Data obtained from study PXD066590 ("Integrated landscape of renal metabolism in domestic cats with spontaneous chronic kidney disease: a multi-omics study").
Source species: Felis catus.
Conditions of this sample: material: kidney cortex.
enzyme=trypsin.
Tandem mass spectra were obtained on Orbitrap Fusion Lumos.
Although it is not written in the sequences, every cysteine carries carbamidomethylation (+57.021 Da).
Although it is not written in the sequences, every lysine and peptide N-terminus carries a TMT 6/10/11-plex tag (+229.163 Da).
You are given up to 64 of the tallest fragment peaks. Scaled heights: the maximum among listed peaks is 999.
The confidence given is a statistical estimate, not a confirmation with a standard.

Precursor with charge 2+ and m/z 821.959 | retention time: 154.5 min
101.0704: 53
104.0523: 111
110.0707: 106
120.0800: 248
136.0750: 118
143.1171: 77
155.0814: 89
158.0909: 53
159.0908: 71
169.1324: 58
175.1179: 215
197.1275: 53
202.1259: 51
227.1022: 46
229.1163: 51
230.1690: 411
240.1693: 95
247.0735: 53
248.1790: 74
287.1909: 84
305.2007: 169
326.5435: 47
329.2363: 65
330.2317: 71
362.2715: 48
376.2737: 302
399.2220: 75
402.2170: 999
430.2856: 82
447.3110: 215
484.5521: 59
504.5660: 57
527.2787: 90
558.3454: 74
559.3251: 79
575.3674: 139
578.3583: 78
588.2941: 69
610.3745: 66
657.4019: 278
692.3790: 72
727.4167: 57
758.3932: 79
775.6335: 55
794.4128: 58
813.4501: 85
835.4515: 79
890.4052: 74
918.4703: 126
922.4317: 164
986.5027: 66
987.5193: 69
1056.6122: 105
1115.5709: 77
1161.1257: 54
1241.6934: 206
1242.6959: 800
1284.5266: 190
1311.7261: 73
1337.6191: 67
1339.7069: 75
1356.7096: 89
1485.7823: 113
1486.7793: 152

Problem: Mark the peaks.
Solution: 101.0704 imm Q; 158.0909 y1-NH3; 159.0908 imm W; 175.1179 y1; 230.1690 intact tag; 287.1909 b1; 399.2220 int GLLD; 402.2170 b2; 588.2941 b3; 657.4019 y6; 758.3932 b5; 813.4501 precursor-NH3^2; 986.5027 b7; 1241.6934 y11; 1339.7069 y12-NH3; 1356.7096 y12

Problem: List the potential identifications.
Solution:
#1 GN(+0.98)WGLLDQVAALR [secure]

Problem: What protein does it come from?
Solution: Carboxylic ester hydrolase (CES1, A0ABI7W0T3), residues 165 to 177; number of other genes with the same peptide: 1.

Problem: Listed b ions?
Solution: b1, b2, b3, b5 and b7.

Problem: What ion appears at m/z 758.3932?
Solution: The identity of the m/z 758.3932 peak is b5: the first 5 residues (GNWGL), charge 1+.

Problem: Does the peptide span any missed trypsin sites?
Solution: There are none.